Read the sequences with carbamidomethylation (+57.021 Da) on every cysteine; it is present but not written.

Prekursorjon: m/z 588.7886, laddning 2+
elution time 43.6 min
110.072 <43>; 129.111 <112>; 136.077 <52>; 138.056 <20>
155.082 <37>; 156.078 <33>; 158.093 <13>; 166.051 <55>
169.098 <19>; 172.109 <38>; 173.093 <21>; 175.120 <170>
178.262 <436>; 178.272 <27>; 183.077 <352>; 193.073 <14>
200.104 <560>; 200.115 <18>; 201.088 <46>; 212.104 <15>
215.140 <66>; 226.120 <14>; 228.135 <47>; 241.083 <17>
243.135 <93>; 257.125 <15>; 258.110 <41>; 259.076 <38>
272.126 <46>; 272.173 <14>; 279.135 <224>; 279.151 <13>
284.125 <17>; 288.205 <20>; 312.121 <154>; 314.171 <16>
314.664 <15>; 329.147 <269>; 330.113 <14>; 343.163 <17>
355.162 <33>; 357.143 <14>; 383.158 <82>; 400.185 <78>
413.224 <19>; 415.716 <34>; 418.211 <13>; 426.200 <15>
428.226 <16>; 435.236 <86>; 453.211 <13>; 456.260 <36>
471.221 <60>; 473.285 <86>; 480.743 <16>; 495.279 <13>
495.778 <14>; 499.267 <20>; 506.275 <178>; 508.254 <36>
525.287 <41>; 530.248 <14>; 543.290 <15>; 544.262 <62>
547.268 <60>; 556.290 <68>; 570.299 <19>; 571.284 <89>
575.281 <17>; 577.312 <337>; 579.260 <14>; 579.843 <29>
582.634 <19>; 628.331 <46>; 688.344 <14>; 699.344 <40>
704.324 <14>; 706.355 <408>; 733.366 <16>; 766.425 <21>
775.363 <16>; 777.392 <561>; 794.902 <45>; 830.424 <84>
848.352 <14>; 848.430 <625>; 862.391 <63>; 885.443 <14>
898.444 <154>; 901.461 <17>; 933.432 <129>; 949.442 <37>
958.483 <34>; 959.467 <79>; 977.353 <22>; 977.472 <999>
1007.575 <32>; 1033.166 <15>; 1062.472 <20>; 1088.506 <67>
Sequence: AQEAAEAARPY (confidence 99%)
PTMs: none | Elemental formula: C50H77N15O18 | Monoisotopic mass: 1175.5571 Da | Mass error: +4.7 ppm | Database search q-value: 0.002 | Protein match: ATP synthase gamma chain (atpG, B3PQ69) | Position in protein: 35-45 | Taxon: Rhizobium etli | Precursor neutral mass: 1175.563 Da | Peptide ends: one end was not made by the enzyme
What each peak is:
279.135,y2
435.236,y3
506.275,y4
577.312,y5
706.355,y6
777.392,y7
848.430,y8
977.472,y9
200.104,b2
329.147,b3
400.185,b4
471.221,b5
898.444,b9
418.211,y3-17
688.344,y6-18
830.424,y8-18
415.716,y8-18^2+
959.467,y9-18
1088.506,y10-17
544.262,y10-18^2+
183.077,b2-17
312.121,b3-17
383.158,b4-17
453.211,b5-18
172.109,a2
173.093,internal EA-28
201.088,internal EA
258.110,internal QE
272.126,internal EAA
343.163,internal AAEA
428.226,internal EAAR
136.077,Y immonium

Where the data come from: The biological source of the sample is Rhizobium etli CFN 42. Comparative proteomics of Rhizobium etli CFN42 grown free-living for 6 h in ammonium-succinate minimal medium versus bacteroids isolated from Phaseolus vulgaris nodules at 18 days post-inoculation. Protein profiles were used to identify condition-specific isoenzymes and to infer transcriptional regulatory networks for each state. Sample details: strain: CFN42; material: bacteroids from root nodules; setting: symbiosis with Phaseolus vulgaris; time: 18 days post-inoculation. Protein cleavage by trypsin. Tandem mass spectra were obtained on LTQ by means of HCD fragmentation.